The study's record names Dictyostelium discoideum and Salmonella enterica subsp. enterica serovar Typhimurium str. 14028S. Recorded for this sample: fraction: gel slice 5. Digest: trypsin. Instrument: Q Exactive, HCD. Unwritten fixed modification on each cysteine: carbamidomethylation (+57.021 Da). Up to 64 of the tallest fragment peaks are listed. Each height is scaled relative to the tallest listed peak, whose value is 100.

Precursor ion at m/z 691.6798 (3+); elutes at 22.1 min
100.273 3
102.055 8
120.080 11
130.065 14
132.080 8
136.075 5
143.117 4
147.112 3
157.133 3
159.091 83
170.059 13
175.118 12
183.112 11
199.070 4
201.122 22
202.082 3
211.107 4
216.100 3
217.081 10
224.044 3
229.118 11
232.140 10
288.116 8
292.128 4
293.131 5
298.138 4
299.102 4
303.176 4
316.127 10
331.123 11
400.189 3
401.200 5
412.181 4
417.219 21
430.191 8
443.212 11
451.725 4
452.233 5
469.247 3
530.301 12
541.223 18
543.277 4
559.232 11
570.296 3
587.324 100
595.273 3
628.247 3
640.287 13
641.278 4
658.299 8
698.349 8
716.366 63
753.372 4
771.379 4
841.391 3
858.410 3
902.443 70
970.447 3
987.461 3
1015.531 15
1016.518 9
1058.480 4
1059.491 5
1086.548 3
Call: EVSNEVLSEAIWEGLNAGR
Match probability: 0.99
Alternative assignments: n/a
Mods: none; Bond coverage: 16 of 18; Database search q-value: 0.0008; Residues whose order the peaks leave open: E1-V2, S3-N4
Annotated peaks:
- a1, 102.055
- imm(W), 159.091
- y1, 175.118
- int(SE-H2O), 199.070
- a2, 201.122
- int(SN), 202.082
- b2-H2O, 211.107
- int(SE), 217.081
- b2, 229.118
- y2, 232.140
- int(SEA), 288.116
- b3-H2O, 298.138
- y3, 303.176
- int(WE), 316.127
- int(SNE), 331.123
- y4-NH3, 400.189
- int(LSEA), 401.200
- b4-H2O, 412.181
- y4, 417.219
- b4, 430.191
- y8-NH3²⁺, 443.212
- y8²⁺, 451.725
- y5, 530.301
- b5-H2O, 541.223
- b5, 559.232
- y6-NH3, 570.296
- y6, 587.324
- b6-H2O, 640.287
- b6-NH3, 641.278
- b6, 658.299
- y7-H2O, 698.349
- y7, 716.366
- b7-H2O, 753.372
- b7, 771.379
- b8-NH3, 841.391
- b8, 858.410
- y8, 902.443
- b9, 987.461
- y9, 1015.531